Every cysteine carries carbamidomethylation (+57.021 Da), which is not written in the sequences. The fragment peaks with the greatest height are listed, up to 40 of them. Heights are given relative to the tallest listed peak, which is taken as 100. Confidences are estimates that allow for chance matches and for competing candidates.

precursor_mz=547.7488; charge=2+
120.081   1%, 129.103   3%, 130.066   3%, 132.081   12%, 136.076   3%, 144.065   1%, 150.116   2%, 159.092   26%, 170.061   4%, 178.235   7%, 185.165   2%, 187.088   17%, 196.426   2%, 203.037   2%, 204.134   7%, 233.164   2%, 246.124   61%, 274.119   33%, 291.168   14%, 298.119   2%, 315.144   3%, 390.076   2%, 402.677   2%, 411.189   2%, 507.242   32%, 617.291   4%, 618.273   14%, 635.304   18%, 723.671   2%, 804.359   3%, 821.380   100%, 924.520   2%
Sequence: SWWQSESGK, 0.99
Modified residues: none
Mass error: +0.2 ppm
Share of listed intensity explained: 83%
Bonds covered: 5 of 8
Observed mass: 1093.483 Da
Residues the ladder does not order: S1-W2, S5-E6, G8-K9
Explained peaks: {"204.134": "y2", "291.168": "y3", "507.242": "y5", "635.304": "y6", "821.380": "y7", "411.189": "y7²⁺", "274.119": "b2", "129.103": "y1-H2O", "617.291": "y6-H2O", "618.273": "y6-NH3", "804.359": "y7-NH3", "402.677": "y7-NH3²⁺", "246.124": "a2", "315.144": "int. WQ", "159.092": "imm W"}

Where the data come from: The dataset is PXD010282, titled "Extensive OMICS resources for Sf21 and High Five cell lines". Organisms in this study: Spodoptera frugiperda and Trichoplusia ni. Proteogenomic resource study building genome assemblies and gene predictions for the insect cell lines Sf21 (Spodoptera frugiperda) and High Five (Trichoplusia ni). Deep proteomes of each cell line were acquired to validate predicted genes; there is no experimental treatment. Proteins were cut into peptides with trypsin. The software merged each recognised isotope cluster into one peak at charge 1.